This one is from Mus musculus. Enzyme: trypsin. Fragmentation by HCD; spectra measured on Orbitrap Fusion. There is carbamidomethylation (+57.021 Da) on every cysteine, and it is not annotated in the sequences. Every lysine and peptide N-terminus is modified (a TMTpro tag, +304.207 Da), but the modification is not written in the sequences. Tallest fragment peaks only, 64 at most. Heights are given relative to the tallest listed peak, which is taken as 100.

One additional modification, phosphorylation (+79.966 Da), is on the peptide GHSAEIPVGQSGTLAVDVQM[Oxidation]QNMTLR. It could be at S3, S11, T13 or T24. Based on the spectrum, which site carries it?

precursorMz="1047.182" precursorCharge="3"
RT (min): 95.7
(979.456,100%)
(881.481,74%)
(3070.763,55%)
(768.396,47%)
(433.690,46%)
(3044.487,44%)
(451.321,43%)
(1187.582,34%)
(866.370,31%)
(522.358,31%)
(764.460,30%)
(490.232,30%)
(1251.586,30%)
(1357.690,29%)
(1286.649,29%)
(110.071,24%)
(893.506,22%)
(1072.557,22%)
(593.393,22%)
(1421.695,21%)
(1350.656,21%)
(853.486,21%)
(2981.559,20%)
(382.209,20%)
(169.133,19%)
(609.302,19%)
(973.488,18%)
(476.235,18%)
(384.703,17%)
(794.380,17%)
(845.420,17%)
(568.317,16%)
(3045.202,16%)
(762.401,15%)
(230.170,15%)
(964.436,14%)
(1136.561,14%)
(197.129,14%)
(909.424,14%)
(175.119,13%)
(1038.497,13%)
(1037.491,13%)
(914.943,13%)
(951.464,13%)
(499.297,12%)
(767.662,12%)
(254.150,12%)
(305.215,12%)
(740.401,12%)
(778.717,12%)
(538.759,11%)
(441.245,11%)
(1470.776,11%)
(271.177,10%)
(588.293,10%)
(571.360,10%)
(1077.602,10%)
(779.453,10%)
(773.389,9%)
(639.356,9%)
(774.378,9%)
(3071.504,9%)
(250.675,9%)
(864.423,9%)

The peptide is GHS[Phospho]AEIPVGQSGTLAVDVQM[Oxidation]QNMTLR; the site is S3. ion(s): b5^2 at 433.690, b5 at 866.370 and b6 at 979.456 | fits: S3 | does not fit: S11. Ion evidence (b5^2 at 433.690, b5 at 866.370 and b6 at 979.456) fits S3, not T13. The ion evidence from b5^2 at 433.690, b5 at 866.370 and b6 at 979.456 matches a modified S3 and not a modification on T24.

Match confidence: fairly confident
Other contenders: GHS[Phospho]AEIPVGQSGTLAVDVQMQNM[Oxidation]TLR, doubtful
Labelled peaks, taking the likeliest candidate: 979.456 -> b6; 881.481 -> b6-H3PO4; 768.396 -> b5-H3PO4; 433.690 -> b5^2; 1187.582 -> y10-CH4SO; 866.370 -> b5; 490.232 -> b6^2; 1251.586 -> y10; 1357.690 -> y12-CH4SO; 1286.649 -> y11-CH4SO; 110.071 -> imm. H; 1072.557 -> y9-CH4SO; 1421.695 -> y12; 1350.656 -> y11; 382.209 -> internal-PVGQ; 169.133 -> internal-PV-CO; 973.488 -> y8-CH4SO; 384.703 -> b5-H3PO4^2; 794.380 -> b13-H2O^2; 568.317 -> b3-H3PO4; 762.401 -> y6; 1136.561 -> y9; 197.129 -> internal-PV; 909.424 -> y7; 175.119 -> y1; 1038.497 -> y8 13C; 1037.491 -> y8; 951.464 -> a6; 499.297 -> b2; 254.150 -> internal-PVG; 305.215 -> cleaved tag; 538.759 -> b7^2; 441.245 -> b6-H3PO4^2; 1470.776 -> y13-CH4SO; 271.177 -> y2-NH3; 588.293 -> b8^2; 1077.602 -> b8-H3PO4; 639.356 -> b4-H3PO4